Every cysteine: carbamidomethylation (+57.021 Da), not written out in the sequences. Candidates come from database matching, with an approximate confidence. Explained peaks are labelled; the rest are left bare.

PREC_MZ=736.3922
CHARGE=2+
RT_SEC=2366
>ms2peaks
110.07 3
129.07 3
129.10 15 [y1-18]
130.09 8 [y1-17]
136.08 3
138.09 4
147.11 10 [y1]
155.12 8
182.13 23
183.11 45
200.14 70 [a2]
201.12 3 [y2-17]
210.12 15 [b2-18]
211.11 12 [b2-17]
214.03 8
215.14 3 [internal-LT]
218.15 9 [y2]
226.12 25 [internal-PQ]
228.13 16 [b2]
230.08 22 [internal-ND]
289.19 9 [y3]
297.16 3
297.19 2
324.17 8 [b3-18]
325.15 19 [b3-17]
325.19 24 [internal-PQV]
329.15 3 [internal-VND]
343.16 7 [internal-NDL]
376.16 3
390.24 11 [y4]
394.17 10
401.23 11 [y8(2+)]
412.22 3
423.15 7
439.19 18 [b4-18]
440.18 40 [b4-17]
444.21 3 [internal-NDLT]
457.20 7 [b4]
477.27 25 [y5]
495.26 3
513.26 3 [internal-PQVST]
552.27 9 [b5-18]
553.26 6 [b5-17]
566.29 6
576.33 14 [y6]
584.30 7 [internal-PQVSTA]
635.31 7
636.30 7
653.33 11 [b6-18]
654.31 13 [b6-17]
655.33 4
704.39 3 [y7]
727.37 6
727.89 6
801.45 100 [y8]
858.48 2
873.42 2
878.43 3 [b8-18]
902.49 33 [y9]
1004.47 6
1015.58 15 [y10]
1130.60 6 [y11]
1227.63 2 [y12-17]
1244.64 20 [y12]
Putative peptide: QVNDLTPQVSTAAK - near certain, 99%
Formula: C62H106N18O23
Calculated mass: 1470.7678 Da
Protein match: Vinculin (DPMN_012852, A0A9D4N7T8)
Protein positions: 541-554
Taxon: Dreissena polymorpha
Neutral mass: 1470.770 Da
Stretches of unproven order: Q1-V2

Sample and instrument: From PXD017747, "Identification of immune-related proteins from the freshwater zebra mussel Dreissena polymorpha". The origin of the sample is Dreissena polymorpha. The proteins underwent trypsin digestion. Spectrometer: Q Exactive HF.